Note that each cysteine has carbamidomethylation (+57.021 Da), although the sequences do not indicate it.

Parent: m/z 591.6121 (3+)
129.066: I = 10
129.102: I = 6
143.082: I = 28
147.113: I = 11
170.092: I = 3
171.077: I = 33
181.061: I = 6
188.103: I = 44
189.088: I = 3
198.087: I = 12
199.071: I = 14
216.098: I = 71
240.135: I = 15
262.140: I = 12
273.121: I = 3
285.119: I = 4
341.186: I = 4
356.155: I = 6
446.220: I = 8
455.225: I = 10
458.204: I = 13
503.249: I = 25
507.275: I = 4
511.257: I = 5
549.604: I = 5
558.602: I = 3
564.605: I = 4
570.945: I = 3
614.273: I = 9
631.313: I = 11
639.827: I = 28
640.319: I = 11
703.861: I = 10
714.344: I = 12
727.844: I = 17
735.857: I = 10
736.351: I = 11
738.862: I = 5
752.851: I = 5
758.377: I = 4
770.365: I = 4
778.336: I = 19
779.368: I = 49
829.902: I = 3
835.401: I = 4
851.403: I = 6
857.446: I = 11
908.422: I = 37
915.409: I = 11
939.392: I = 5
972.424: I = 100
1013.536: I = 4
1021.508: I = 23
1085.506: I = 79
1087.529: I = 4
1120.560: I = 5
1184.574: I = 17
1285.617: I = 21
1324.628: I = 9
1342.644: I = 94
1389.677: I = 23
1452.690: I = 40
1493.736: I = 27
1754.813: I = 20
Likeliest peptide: NTSQGTVLGHM(ox)QGPSDK - secure, 99%
Formula: C71H117N23O28S | Monoisotopic mass: 1771.8159 Da | Share of listed intensity explained: 77% | Source protein: Acylphosphatase (LOC113505241, A0A7E5WS99) | Position in protein: 62-78 | Species: Trichoplusia ni | Precursor neutral mass: 1771.814 Da
Identified fragments:
129.066: I = 10 [?]
129.102: I = 6 [y1-H2O+]
143.082: I = 28 [?]
147.113: I = 11 [y1+]
170.092: I = 3 [?]
171.077: I = 33 [int. TS-H2O]
181.061: I = 6 [?]
188.103: I = 44 [a2+]
189.088: I = 3 [int. TS]
198.087: I = 12 [b2-H2O+]
199.071: I = 14 [b2-NH3+]
216.098: I = 71 [b2+]
240.135: I = 15 [?]
262.140: I = 12 [y2+]
273.121: I = 3 [int. SQG]
285.119: I = 4 [b3-H2O+]
341.186: I = 4 [?]
356.155: I = 6 [?]
446.220: I = 8 [y4+]
455.225: I = 10 [?]
458.204: I = 13 [y8++]
503.249: I = 25 [y5+]
507.275: I = 4 [?]
511.257: I = 5 [?]
549.604: I = 5 [?]
558.602: I = 3 [?]
564.605: I = 4 [?]
570.945: I = 3 [?]
614.273: I = 9 [y6-NH3+]
631.313: I = 11 [y6+]
639.827: I = 28 [?]
640.319: I = 11 [?]
703.861: I = 10 [?]
714.344: I = 12 [y7-CH4SO+]
727.844: I = 17 [?]
735.857: I = 10 [y14++]
736.351: I = 11 [y14++ iso1]
738.862: I = 5 [?]
752.851: I = 5 [?]
758.377: I = 4 [?]
770.365: I = 4 [y15-H2O++]
778.336: I = 19 [y7+]
779.368: I = 49 [y15++]
829.902: I = 3 [y16++]
835.401: I = 4 [?]
851.403: I = 6 [y8-CH4SO+]
857.446: I = 11 [?]
908.422: I = 37 [y9-CH4SO+]
915.409: I = 11 [y8+]
939.392: I = 5 [?]
972.424: I = 100 [y9+]
1013.536: I = 4 [?]
1021.508: I = 23 [y10-CH4SO+]
1085.506: I = 79 [y10+]
1087.529: I = 4 [?]
1120.560: I = 5 [?]
1184.574: I = 17 [y11+]
1285.617: I = 21 [y12+]
1324.628: I = 9 [y13-H2O+]
1342.644: I = 94 [y13+]
1389.677: I = 23 [?]
1452.690: I = 40 [y14-H2O+]
1493.736: I = 27 [y15-CH4SO+]
1754.813: I = 20 [?]

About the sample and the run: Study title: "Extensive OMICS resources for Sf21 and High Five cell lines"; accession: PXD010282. The study covers Spodoptera frugiperda and Trichoplusia ni. The peptides come from proteins digested with trypsin. Fragment m/z values are singly charged equivalents where a charge could be assigned, and as recorded otherwise.